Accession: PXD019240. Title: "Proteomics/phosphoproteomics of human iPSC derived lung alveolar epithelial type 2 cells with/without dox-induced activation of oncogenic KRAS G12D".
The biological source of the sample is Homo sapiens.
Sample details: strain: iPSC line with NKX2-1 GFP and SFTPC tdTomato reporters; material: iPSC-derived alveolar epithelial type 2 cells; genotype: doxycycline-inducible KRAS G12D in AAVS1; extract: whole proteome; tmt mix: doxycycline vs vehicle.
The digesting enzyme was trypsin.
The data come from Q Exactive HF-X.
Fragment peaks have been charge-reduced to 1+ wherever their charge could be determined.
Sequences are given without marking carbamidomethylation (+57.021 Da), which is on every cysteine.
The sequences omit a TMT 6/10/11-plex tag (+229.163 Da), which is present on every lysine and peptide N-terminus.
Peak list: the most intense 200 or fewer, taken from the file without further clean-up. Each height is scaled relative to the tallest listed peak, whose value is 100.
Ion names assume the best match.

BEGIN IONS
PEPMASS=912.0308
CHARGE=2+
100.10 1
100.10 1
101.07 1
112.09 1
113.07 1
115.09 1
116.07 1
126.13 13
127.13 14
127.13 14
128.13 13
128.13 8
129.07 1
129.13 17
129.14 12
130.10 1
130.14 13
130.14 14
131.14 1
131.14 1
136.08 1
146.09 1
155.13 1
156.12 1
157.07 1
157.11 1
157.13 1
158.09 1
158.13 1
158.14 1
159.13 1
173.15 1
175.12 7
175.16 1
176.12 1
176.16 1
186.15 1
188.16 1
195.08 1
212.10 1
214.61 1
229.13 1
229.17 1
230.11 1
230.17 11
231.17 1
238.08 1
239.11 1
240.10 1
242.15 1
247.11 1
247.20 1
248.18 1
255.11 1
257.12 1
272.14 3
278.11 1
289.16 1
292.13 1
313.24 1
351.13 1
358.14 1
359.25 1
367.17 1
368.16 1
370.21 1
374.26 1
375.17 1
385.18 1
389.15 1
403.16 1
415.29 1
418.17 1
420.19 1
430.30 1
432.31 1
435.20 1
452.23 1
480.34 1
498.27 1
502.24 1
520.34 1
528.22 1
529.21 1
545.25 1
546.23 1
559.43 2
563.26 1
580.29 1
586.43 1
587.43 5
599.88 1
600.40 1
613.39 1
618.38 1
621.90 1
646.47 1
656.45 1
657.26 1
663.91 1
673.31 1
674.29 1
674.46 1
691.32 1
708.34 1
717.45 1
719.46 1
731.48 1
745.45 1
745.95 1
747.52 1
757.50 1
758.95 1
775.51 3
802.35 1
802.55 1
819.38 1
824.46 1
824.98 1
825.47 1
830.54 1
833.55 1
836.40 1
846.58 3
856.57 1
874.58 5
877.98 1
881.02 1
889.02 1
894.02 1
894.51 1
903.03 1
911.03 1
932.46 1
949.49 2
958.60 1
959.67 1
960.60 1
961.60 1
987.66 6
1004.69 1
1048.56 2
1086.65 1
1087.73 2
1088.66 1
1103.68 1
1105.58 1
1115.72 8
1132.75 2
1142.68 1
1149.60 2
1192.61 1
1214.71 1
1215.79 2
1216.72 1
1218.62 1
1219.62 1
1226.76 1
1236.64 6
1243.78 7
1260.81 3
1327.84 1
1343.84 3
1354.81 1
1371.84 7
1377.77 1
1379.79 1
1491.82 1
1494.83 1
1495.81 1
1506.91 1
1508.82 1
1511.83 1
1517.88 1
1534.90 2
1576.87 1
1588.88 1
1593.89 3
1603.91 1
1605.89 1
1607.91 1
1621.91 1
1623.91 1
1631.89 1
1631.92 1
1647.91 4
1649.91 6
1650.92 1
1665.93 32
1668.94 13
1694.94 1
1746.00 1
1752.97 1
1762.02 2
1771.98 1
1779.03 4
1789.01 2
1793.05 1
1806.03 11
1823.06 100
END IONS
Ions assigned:
101.07 → imm. Q
112.09 → imm. R-NH3
126.13 → tag reporter
127.13 → tag reporter
127.13 → tag reporter
128.13 → tag reporter
128.13 → tag reporter
129.13 → tag reporter
129.14 → tag reporter
130.14 → tag reporter
130.14 → tag reporter
131.14 → tag reporter
131.14 → tag reporter
136.08 → imm. Y
157.11 → y1-H2O
158.09 → y1-NH3
175.12 → y1
176.12 → y1 13C
230.17 → intact tag
231.17 → intact tag 13C
272.14 → y2-NH3
289.16 → y2
370.21 → internal-LQQ
385.18 → internal-QQQ
420.19 → internal-QQY
435.20 → y3-NH3
452.23 → y3
498.27 → internal-LQQQ
559.43 → a1
563.26 → y4-NH3
580.29 → y4
587.43 → b1
613.39 → b7-H2O(2+)
646.47 → a2
656.45 → b2-H2O
674.46 → b2
691.32 → y5-NH3
708.34 → y5
747.52 → a3
757.50 → b3-H2O
758.95 → b9-H2O(2+)
775.51 → b3
819.38 → y6-NH3
824.98 → b10(2+)
825.47 → b10(2+) 13C
836.40 → y6
846.58 → a4
856.57 → b4-H2O
874.58 → b4
903.03 → p-H2O(2+)
932.46 → y7-NH3
949.49 → y7
959.67 → a5
987.66 → b5
1048.56 → y8
1087.73 → a6
1115.72 → b6
1149.60 → y9
1215.79 → a7
1218.62 → y10-H2O
1219.62 → y10-NH3
1226.76 → b7-NH3
1236.64 → y10
1243.78 → b7
1343.84 → a8
1354.81 → b8-NH3
1371.84 → b8
1506.91 → a9
1517.88 → b9-NH3
1534.90 → b9
1631.92 → b10-NH3
1823.06 → p
Shortlist:
* KSTVLQQQYNR [very high, 99%]
Formula: C74[13C]8H137N21[15N]2O23; Error: +0.2 ppm; Intensity explained: 73%; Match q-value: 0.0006; Protein match: Talin-1 (TLN1, Q9Y490); Measured neutral mass: 1822.047 Da